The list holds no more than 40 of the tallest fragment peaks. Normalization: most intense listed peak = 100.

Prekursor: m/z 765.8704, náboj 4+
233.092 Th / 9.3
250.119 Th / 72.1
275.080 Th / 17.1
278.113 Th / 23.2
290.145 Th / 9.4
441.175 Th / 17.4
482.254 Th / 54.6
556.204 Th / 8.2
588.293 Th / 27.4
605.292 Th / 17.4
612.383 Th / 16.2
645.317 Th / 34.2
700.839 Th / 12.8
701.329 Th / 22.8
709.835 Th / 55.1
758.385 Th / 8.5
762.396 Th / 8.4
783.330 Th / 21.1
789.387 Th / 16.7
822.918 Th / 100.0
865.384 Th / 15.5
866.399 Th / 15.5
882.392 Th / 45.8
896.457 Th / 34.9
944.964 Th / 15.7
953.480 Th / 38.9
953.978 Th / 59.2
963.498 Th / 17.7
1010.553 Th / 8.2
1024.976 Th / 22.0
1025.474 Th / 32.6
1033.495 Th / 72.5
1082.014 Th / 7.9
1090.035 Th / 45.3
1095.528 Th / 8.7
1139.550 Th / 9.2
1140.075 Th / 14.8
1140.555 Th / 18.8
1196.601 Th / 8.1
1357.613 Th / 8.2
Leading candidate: NYYDLNVLC(cam)NFLLENPDYPKREDR [almost certain, 99%]
Molecular formula: C136H202N36O43S
Monoisotopic mass: 3059.4447 Da
Mass error: +2.5 ppm
Protein match: E3 ubiquitin-protein ligase RNF216 (RNF216, Q9NWF9)
Neutral mass: 3059.452 Da
Residues whose order the peaks leave open: N1-Y2, P16-D17, Y18-E22, D23-R24
Annotation: 250.119 = a2; 275.080 = C(cam)N internal; 278.113 = b2; 290.145 = y2; 441.175 = b3; 482.254 = y7^2+; 556.204 = b4; 588.293 = y9^2+; 645.317 = y10^2+; 700.839 = y11-18^2+; 701.329 = y11-17^2+; 709.835 = y11^2+; 783.330 = b6; 822.918 = y13^2+; 865.384 = b7-17; 882.392 = b7; 896.457 = y14^2+; 944.964 = y15-17^2+; 953.480 = y15^2+; 953.978 = y15^2+ M+1; 963.498 = y7; 1024.976 = y16-17^2+; 1025.474 = y16-17^2+ M+1; 1033.495 = y16^2+; 1090.035 = y17^2+; 1139.550 = y18^2+; 1196.601 = y19^2+

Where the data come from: The biological material was derived from Homo sapiens. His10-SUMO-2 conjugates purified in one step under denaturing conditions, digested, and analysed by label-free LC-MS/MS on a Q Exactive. Proteins were digested with trypsin. Fragmented using HCD.